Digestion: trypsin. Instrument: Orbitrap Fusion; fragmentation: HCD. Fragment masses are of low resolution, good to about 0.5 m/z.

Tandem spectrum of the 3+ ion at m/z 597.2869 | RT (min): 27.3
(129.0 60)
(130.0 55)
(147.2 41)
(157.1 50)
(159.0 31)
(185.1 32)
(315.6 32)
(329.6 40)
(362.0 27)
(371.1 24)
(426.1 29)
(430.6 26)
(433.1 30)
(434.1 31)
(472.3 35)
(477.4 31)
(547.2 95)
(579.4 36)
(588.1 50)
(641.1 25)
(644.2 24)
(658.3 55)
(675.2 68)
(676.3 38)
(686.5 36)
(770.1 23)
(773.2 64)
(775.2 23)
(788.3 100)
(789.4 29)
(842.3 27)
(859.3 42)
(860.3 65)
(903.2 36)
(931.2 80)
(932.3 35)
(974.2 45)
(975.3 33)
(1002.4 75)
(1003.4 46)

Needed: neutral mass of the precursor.
1788.839 Da, where the mass equals 3 times (m/z − 1.00728).

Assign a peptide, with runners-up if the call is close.
GREEWDSAALQNANTK 99%

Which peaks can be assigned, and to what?
147.2,y1
362.0,y3
433.1,y4
547.2,y5
675.2,y6
788.3,y7
859.3,y8
472.3,b4
658.3,b5
329.6,b5^2
773.2,b6
860.3,b7
931.2,b8
1002.4,b9
129.0,y1-H2O
770.1,y7-H2O
641.1,b5-NH3
430.6,b7^2 or y8^2
842.3,b7-H2O or y8-NH3
159.0,Imm-W
676.3,y6 13C
789.4,y7 13C
932.3,b8 13C
1003.4,b9 13C

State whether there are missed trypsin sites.
1; cleavage was missed after R2.

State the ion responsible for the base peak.
mz=788.3; ion=y7; description=the last 7 residues (LQNANTK), charge 1+